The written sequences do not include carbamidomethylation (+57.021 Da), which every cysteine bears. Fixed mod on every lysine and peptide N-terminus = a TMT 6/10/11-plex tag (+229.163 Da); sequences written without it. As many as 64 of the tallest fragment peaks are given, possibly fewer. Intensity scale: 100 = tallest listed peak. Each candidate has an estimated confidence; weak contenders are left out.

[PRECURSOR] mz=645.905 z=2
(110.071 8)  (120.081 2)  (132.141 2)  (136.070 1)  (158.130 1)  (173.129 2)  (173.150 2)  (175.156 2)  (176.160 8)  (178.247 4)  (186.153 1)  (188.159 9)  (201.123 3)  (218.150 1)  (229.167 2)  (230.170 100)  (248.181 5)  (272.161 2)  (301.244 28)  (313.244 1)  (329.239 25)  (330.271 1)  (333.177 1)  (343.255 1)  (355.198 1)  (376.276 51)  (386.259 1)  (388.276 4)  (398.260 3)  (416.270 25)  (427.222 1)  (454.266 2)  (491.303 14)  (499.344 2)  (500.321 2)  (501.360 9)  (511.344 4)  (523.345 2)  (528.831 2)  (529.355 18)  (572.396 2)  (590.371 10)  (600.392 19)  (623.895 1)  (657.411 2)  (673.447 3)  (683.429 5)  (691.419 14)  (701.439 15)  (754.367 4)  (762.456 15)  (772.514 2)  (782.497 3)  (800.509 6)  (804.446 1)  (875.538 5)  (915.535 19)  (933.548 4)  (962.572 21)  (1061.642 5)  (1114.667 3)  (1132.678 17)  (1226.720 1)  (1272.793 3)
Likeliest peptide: VSLATVDK (very high, 99%)
Elemental formula: C52[13C]8H105N11[15N]2O17; Explained intensity: 79%; Cleavages seen: 7 of 7; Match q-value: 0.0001; Source protein: Selenoprotein P (SELENOP, P49908); Residues: 189-196; Organism: Homo sapiens; Measured neutral mass: 1289.795 Da; Order not fixed by the main ion series: none
Matched peaks: intact tag (230.170) | y1 (376.276) | a1 (301.244) | b1 (329.239) | b2 (416.270) | y7 (962.572) | b4 (600.392) | b7 (915.535) | b3 (529.355) | y5 (762.456) | b5 (701.439) | y2 (491.303) | y4 (691.419) | y3 (590.371) | a3 (501.360) | b6 (800.509) | b5-H2O (683.429) | y6 (875.538) | a2 (388.276) | b3-H2O (511.344) | b6-H2O (782.497) | b2-H2O (398.260) | internal-SL (201.123) | a5 (673.447) | a6 (772.514) | a4 (572.396) | internal-SLA (272.161) | internal-SL-CO (173.129)

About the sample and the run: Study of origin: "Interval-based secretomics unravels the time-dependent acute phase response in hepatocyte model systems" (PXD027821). The sample originates from Homo sapiens. Sample details: material: secretome (cell culture supernatant). The digest was prepared with trypsin. The measurements were made on Q Exactive.